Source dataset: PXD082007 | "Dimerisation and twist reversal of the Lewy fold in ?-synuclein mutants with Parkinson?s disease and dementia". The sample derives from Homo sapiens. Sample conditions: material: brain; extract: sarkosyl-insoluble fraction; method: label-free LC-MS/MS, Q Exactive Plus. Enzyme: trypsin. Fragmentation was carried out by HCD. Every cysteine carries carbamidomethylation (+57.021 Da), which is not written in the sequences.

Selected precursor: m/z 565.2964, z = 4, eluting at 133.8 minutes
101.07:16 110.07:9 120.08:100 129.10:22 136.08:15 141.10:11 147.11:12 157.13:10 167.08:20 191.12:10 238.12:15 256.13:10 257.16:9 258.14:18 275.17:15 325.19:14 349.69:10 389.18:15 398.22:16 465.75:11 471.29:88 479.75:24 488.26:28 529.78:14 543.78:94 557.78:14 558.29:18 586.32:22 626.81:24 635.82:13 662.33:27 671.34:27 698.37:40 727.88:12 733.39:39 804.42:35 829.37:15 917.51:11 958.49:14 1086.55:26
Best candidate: TVRHGFPYQPSALAFDPVQK - 99%
PTMs: none
Molecular formula: C105H156N28O28
Mass error: -3.5 ppm
Intensity explained: 87%
Backbone bonds with an ion: 12 of 19
Protein's organism: Homo sapiens
Measured neutral mass: 2257.156 Da
Fragment annotation: y1 147.11, y2 275.17, y4 471.29, y5 586.32, y6 733.39, y7 804.42, y8 917.51, b6 698.37, b6++ 349.69, b7++ 398.22, b8 958.49, b8++ 479.75, b9 1086.55, b9++ 543.78, b11++ 635.82, b12++ 671.34, b13++ 727.88, b15+++ 558.29, y1-H2O 129.10, y2-H2O 257.16, y2-NH3 258.14, y10-NH3++ 529.78, b11-H2O++ 626.81, b12-H2O++ 662.33, int(PSA-H2O) 238.12, int(PSA) 256.13, int(PVQ) 325.19, int(PYQ) 389.18, imm Q 101.07, imm H 110.07, imm F 120.08, imm Y 136.08